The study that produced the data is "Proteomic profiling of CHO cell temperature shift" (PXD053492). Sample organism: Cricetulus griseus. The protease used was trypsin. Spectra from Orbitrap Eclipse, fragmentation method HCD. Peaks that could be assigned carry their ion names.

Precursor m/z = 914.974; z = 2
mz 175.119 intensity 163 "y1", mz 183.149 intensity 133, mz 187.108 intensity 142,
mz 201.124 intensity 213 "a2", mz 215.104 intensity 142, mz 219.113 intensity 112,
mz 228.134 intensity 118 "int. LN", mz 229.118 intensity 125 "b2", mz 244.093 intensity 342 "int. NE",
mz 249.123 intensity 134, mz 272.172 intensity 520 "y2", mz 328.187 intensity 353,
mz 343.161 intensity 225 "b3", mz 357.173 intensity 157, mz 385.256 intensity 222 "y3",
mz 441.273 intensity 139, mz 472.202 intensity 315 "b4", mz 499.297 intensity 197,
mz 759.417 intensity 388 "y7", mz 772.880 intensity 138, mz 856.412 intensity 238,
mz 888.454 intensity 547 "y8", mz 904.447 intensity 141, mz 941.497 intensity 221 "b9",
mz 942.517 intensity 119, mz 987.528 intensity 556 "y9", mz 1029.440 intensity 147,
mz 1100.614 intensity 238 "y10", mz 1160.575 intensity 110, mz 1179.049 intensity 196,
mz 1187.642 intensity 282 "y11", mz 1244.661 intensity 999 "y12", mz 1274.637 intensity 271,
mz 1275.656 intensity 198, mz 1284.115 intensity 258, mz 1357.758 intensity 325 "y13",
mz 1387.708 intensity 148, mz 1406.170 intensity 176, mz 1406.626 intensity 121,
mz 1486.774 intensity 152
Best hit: DLNELGSLVEGSMVIPR
P(correct): 0.99
Modifications: none | Elemental formula: C78H133N21O27S | Monoisotopic mass: 1827.9400 Da | Neutral mass: 1827.933 Da